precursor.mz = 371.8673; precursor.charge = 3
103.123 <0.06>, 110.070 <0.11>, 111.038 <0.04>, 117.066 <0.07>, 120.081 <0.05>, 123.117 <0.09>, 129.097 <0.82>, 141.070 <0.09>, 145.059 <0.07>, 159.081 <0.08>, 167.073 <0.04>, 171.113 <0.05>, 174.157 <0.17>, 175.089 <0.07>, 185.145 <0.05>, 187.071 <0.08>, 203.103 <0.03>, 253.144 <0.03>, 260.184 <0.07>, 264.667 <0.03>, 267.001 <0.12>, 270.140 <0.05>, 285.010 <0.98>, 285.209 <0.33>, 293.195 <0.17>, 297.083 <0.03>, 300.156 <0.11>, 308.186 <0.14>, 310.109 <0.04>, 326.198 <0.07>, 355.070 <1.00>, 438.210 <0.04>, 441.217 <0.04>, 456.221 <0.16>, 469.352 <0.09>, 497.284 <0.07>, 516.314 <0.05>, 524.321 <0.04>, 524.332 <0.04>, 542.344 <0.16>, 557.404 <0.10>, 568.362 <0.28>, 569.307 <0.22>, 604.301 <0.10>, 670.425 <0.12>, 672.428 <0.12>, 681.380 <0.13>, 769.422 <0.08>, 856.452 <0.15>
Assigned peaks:
mz,ion
456.221,y4
569.307,y5
769.422,y7
856.452,y8
145.059,b2
438.210,y4-18
117.066,a2
110.070,immonium H
Leading candidate: SGISSLLDGHK (90%)
Modifications: none
Precursor error: -2.3 ppm
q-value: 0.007
Precursor neutral mass: 1112.580 Da
Residues the ladder does not order: S1-G2, S5-L6, D8-K11

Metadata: The peptides come from proteins digested with trypsin.